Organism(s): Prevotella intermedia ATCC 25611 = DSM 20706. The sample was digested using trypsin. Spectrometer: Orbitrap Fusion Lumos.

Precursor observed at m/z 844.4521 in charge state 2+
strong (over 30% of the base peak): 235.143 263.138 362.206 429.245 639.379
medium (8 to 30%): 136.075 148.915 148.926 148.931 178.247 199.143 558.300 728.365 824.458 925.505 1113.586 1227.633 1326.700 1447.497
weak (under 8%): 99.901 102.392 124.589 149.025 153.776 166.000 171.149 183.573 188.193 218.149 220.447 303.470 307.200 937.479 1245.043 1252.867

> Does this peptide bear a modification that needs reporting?
No, nothing to report.

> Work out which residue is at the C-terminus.
K = lysine.

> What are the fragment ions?
136.075,imm(Y)
171.149,int. VV-CO
199.143,int. VV
218.149,y2
235.143,a2
263.138,b2
362.206,b3
429.245,y4
639.379,y6
824.458,y8
925.505,y9
1113.586,y11
1227.633,y12
1326.700,y13

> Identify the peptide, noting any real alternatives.
#1 YVVVNSTTGQPIPNAK: 99%

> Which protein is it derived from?
Alpha-2-macroglobulin (CLI71_08720, A0A2A6EEH8), residues 404 to 419 (other genes whose proteins hold it: 12).

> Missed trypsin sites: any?
There are none.

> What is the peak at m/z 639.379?
m/z 639.379 represents y6, namely the last 6 residues (PIPNAK), charge 1+.

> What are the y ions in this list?
y2, y4, y6, y8, y9, y11, y12 and y13.